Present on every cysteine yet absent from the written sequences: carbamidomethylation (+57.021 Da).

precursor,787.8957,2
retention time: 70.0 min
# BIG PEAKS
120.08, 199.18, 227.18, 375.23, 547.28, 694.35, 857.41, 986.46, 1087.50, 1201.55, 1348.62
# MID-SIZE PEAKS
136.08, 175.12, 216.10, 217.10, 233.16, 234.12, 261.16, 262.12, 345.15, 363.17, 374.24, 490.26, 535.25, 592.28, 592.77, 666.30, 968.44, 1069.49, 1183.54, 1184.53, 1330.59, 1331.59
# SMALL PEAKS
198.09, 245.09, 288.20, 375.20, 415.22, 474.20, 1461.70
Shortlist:
1) LLFNTEYFGDSLR (99%)
Formula: C73H107N17O22; Monoisotopic mass: 1573.7777 Da; Backbone bonds with an ion: 12 of 12; Order taken from the database: none
Fragment annotation: 120.08 = imm(F), 136.08 = imm(Y), 175.12 = y1, 198.09 = int. NT-H2O, 199.18 = a2, 216.10 = int. NT, 227.18 = b2, 233.16 = int. LF-CO, 234.12 = int. FN-CO, 261.16 = int. LF, 262.12 = int. FN, 288.20 = y2, 345.15 = int. FNT-H2O, 363.17 = int. FNT, 374.24 = b3, 375.20 = int. LFN, 375.23 = y3, 490.26 = y4, 535.25 = y9-H2O++, 547.28 = y5, 592.28 = y10-H2O++, 592.77 = y10-NH3++, 666.30 = y11-NH3++, 694.35 = y6, 857.41 = y7, 968.44 = y8-H2O, 986.46 = y8, 1069.49 = y9-H2O, 1087.50 = y9, 1183.54 = b10-NH3, 1184.53 = y10-NH3, 1201.55 = y10, 1330.59 = y11-H2O, 1331.59 = y11-NH3, 1348.62 = y11, 1461.70 = y12

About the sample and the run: Proteins were digested with trypsin. For these measurements the instrument was Orbitrap Exploris 480 and fragmentation was done by HCD.